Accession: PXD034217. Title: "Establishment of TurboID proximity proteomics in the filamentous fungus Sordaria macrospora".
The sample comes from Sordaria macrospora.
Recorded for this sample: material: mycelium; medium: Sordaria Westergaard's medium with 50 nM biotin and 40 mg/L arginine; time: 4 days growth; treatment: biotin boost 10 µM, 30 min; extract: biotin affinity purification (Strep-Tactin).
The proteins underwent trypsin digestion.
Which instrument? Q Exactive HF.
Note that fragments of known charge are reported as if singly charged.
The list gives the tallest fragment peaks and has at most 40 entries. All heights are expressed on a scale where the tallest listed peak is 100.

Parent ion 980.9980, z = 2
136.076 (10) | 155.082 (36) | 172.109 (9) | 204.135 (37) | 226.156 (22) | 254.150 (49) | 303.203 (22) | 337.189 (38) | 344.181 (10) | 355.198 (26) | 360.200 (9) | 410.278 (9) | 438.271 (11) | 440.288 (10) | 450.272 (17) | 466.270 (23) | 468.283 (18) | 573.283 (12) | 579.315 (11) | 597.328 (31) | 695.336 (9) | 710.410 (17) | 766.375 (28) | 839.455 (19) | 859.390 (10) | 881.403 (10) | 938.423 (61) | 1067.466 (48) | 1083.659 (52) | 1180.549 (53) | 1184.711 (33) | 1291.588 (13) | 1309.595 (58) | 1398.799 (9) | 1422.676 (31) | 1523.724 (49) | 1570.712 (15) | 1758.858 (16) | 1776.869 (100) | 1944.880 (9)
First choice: LAPGVTLELEGDANDYVGK
Match confidence: firm
Not ruled out: none close
Modifications: none
Elemental formula: C86H137N21O31
Precursor error: +1.3 ppm
Matched intensity: 72%
Bonds covered: 13 of 18
From protein: Glutamate synthase [NADH] (SMACR_02431, A0A8S8ZNE8)
Residues: 1367-1385
Protein's organism: Sordaria macrospora
Neutral mass: 1959.981 Da
Termini: one end was not made by the enzyme
Order not fixed by the main ion series: L1-A2, P3-V5, N14-D15, G18-K19
Peak assignments:
136.076 (10) [Y immonium] | 155.082 (36) [int. PG] | 172.109 (9) [?] | 204.135 (37) [y2] | 226.156 (22) [?] | 254.150 (49) [int. PGV] | 303.203 (22) [y3] | 337.189 (38) [?] | 344.181 (10) [int. TLE] | 355.198 (26) [int. PGVT] | 360.200 (9) [?] | 410.278 (9) [a5] | 438.271 (11) [b5] | 440.288 (10) [?] | 450.272 (17) [?] | 466.270 (23) [y4] | 468.283 (18) [int. PGVTL] | 573.283 (12) [?] | 579.315 (11) [?] | 597.328 (31) [int. PGVTLE] | 695.336 (9) [y6] | 710.410 (17) [?] | 766.375 (28) [y7] | 839.455 (19) [?] | 859.390 (10) [?] | 881.403 (10) [y8] | 938.423 (61) [y9] | 1067.466 (48) [y10] | 1083.659 (52) [?] | 1180.549 (53) [y11] | 1184.711 (33) [?] | 1291.588 (13) [y12-H2O] | 1309.595 (58) [y12] | 1398.799 (9) [?] | 1422.676 (31) [y13] | 1523.724 (49) [y14] | 1570.712 (15) [?] | 1758.858 (16) [y17-H2O] | 1776.869 (100) [y17] | 1944.880 (9) [?]